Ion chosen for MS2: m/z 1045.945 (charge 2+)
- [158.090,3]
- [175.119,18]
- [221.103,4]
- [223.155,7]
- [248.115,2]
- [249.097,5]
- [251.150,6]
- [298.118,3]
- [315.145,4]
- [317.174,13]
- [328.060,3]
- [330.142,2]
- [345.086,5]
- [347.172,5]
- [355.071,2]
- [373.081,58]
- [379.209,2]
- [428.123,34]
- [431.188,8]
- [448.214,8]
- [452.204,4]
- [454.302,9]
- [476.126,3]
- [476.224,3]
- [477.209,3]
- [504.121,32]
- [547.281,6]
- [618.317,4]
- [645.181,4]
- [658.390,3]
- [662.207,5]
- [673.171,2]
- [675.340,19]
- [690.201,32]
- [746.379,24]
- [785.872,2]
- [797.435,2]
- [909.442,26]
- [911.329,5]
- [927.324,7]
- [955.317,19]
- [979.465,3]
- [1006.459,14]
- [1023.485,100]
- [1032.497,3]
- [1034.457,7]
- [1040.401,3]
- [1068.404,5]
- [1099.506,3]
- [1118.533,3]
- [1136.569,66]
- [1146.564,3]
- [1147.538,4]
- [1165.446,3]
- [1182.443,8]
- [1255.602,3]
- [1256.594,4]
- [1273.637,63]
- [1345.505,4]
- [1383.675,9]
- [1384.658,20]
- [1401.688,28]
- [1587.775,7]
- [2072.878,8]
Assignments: y1-NH3 at 158.090; y1 at 175.119; HI-CO internal at 223.155; HI internal at 251.150; WQ internal at 315.145; y3-NH3 at 330.142; a3 at 345.086; b3-H2O at 355.071; b3 at 373.081; QHI internal at 379.209; y4-NH3 at 431.188; y4 at 448.214; WQH internal at 452.204; a4 at 476.126; b4 at 504.121; y5 at 547.281; y6 at 618.317; a5 at 662.207; b5-NH3 at 673.171; y7 at 675.340; b5 at 690.201; y8 at 746.379; y14-NH3^2 at 785.872; y9 at 909.442; a7 at 927.324; b7 at 955.317; y10-NH3 at 1006.459; y10 at 1023.485; a8 at 1040.401; b8 at 1068.404; y11 at 1136.569; b9 at 1182.443; y12-NH3 at 1256.594; y12 at 1273.637; b10 at 1345.505; y13-H2O at 1383.675; y13-NH3 at 1384.658; y13 at 1401.688; y14 at 1587.775
Best hit: C(pyrocam)DNMWQHINYAGAVTGDR, 0.70

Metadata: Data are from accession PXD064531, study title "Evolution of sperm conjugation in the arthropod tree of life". Recorded for this sample: organism: Cuerna striata; material: spermatostyles (pooled from several males); extract: SDS-PAGE gel slice, in-gel tryptic digest; fraction: gel slice 3. Proteolysis was carried out with trypsin. The instrument was Orbitrap Fusion Lumos.